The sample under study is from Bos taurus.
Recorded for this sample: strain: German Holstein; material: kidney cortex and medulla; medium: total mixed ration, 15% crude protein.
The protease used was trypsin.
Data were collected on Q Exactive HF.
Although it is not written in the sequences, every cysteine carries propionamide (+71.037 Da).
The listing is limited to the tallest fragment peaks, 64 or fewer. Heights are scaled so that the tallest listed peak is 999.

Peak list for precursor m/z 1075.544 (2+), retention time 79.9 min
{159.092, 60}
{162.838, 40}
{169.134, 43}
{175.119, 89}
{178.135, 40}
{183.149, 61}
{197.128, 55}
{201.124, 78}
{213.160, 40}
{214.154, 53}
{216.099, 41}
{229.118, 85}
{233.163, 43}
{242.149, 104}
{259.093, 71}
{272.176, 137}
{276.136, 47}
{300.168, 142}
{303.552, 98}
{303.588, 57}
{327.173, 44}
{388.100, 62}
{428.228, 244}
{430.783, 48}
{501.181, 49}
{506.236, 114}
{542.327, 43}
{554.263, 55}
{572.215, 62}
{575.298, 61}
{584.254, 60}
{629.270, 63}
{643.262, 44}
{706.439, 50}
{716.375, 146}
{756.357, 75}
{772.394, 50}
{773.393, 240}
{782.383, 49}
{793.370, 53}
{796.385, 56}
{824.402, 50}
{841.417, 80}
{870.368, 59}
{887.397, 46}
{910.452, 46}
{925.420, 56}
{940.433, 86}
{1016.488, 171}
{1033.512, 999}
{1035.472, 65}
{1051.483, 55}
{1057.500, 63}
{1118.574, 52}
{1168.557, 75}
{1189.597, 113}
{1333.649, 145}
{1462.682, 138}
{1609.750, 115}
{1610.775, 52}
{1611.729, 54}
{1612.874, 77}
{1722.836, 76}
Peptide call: WLQLFEGSGVPYGPINNMK - confident
Mods: none
Molecular formula: C100H148N24O27S
Calculated monoisotopic mass: 2149.0666 Da
Explained intensity: 56%
Cleavages seen: 10 of 18
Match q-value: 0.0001
Species: Bos taurus
Precursor neutral mass: 2149.073 Da
Stretches of unproven order: W1-L2, G7-S8, G9-V10, P11-Y12, P14-I15, N16-K19
Ion assignments: {"159.09": "Imm-W", "169.13": "VP-CO internal", "197.13": "VP internal", "214.15": "LQ-CO internal", "242.15": "LQ internal", "272.18": "a2", "300.17": "b2", "428.23": "b3", "506.24": "y4", "716.38": "y6", "756.36": "y7-NH3", "773.39": "y7", "796.39": "y15-H2O++", "1016.49": "y9-NH3", "1033.51": "y9", "1189.60": "y11", "1333.65": "y13", "1462.68": "y14", "1609.75": "y15", "1722.84": "y16"}